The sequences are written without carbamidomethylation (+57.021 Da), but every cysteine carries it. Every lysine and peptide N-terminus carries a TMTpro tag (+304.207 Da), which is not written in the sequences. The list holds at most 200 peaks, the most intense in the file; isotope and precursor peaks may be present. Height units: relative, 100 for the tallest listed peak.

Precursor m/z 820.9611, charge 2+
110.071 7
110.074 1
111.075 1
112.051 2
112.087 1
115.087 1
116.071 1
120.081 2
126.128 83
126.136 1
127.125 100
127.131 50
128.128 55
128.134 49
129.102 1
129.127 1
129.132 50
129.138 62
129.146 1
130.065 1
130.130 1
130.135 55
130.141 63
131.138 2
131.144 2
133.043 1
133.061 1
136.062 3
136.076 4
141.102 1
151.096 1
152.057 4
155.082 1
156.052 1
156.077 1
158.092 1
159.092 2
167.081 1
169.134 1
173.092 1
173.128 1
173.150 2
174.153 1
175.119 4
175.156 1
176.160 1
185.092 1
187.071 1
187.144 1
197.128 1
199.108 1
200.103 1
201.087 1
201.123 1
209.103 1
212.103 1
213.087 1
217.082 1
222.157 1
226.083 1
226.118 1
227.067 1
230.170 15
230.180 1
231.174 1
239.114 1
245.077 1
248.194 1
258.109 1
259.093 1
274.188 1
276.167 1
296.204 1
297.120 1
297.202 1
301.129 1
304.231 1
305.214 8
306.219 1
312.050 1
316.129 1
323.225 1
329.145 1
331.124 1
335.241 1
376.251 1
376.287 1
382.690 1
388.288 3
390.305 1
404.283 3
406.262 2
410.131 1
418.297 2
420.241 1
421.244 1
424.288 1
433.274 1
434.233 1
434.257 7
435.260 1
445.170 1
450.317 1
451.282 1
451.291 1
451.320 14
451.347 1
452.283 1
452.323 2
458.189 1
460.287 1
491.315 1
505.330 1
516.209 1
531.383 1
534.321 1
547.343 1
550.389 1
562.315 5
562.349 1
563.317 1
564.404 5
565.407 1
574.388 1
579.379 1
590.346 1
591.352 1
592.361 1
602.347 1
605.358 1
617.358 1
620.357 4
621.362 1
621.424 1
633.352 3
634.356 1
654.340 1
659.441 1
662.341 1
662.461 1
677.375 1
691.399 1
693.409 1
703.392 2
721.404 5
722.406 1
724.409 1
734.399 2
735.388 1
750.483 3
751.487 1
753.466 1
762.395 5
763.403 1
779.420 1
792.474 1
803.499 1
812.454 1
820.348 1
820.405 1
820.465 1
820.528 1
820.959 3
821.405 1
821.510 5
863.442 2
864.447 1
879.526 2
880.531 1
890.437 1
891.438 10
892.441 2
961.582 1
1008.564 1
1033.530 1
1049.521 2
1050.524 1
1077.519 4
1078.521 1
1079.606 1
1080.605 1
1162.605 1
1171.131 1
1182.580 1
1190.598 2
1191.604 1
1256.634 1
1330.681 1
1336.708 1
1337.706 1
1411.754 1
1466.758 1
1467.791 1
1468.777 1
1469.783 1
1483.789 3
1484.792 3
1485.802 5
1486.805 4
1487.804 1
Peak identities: 451.320 is y1 +K; 564.404 is y2 +L; 750.483 is y3 +W; 879.526 is y4 +E; 1008.564 is y5 +E; 1079.606 is y6 +A; 434.257 is b1 +E; 562.315 is b2 +Q; 633.352 is b3 +A; 762.395 is b4 +E; 891.438 is b5 +E; 1077.519 is b6 +W; 1190.598 is b7 +L; 406.262 is a1; 534.321 is a2; 605.358 is a3; 734.399 is a4; 863.442 is a5; 1049.521 is a6; 1162.605 is a7; 812.454 is precursor-NH3(2+); 820.959 is precursor(2+); 329.145 is QAE internal; 445.170 is EEW internal; 458.189 is QAEE internal; 516.209 is AEEW internal; 159.092 is immonium W; 305.214 is intact tag; 126.128 is reporter; 126.136 is reporter; 127.125 is reporter; 127.131 is reporter; 128.128 is reporter; 128.134 is reporter; 129.127 is reporter; 129.132 is reporter; 129.138 is reporter; 130.130 is reporter; 130.135 is reporter; 130.141 is reporter; 131.138 is reporter; 131.144 is reporter; 306.219 is intact tag M+1; 435.260 is b1 M+1; 452.323 is y1 M+1; 563.317 is b2 M+1; 565.407 is y2 M+1; 634.356 is b3 M+1; 751.487 is y3 M+1; 763.403 is b4 M+1; 864.447 is a5 M+1; 880.531 is y4 M+1; 892.441 is b5 M+1; 1050.524 is a6 M+1; 1078.521 is b6 M+1; 1080.605 is y6 M+1; 1191.604 is b7 M+1
What it could be: {"EQAEEWLK": "firm"}
Modifications: only the fixed ones
Calculated mass: 1639.9067 Da
Mass error: +0.6 ppm
Intensity explained: 81%
Bonds covered: 7 of 7
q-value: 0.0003
Order not fixed by the main ion series: none

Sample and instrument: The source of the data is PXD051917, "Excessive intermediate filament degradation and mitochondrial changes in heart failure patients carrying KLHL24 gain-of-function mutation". Organism(s): Homo sapiens. Digested with trypsin. Instrument used: Orbitrap Exploris 480. Fragmentation used: HCD.